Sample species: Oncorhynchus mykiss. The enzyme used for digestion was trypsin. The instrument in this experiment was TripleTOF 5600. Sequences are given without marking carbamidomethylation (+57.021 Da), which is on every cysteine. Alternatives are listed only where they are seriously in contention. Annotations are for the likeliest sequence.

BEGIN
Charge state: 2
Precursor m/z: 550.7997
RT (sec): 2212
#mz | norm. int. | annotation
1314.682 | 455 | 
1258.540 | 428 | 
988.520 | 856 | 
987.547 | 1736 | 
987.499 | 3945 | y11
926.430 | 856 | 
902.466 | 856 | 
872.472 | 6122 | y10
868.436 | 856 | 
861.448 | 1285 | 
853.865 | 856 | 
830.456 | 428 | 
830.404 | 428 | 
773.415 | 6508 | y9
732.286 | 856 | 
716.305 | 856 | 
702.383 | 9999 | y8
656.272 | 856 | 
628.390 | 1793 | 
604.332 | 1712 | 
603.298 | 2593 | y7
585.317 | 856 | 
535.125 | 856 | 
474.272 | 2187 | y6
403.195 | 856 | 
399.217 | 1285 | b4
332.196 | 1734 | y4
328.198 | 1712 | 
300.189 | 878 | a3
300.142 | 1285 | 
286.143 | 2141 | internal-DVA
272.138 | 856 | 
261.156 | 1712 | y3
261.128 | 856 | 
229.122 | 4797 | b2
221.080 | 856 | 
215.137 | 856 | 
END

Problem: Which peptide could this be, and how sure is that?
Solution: {"IDVAVEAAAGGK": "99%"}

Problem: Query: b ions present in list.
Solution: b2 and b4.

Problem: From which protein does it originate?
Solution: Dihydrolipoyl dehydrogenase (GSONMT00065910001, A0A060W991), residues 298 to 309 (shared; other genes: 2).